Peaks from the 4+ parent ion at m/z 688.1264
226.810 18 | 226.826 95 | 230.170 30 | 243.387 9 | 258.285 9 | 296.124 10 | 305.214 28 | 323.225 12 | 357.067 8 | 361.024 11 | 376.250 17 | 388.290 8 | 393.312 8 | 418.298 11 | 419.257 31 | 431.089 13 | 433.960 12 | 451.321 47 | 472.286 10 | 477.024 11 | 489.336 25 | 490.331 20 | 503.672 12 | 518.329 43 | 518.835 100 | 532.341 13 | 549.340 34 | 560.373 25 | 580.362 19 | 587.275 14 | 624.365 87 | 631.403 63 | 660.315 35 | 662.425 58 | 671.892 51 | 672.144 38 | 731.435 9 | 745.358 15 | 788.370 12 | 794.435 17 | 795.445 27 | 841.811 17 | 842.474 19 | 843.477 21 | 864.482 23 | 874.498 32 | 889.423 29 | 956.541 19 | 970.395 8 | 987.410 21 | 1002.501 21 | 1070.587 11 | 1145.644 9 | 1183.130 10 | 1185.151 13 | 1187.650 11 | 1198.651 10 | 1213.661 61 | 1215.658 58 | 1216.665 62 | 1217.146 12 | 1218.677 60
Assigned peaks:
| m/z | ion |
|---|---|
| 518.835 | b4++ |
| 631.403 | b6++ |
| 660.315 | y6 |
| 874.498 | b11++ |
| 889.423 | y8 |
| 305.214 | intact tag |
| 795.445 | b9++ |
| 1002.501 | y9 |
| 788.370 | y7 |
| 418.298 | b1 |
Plausible peptides:
1. [TMTpro]-IDK[TMTpro]APQNVDSALTQGPEMAR, 90%
Mods: a TMTpro tag on the N-terminus and a TMTpro tag on K3; Calculated monoisotopic mass: 2748.4726 Da; Precursor error: +1.4 ppm; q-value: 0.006; Neutral mass: 2748.476 Da

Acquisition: Cleaved with trypsin. Acquisition was done on Orbitrap Fusion Lumos.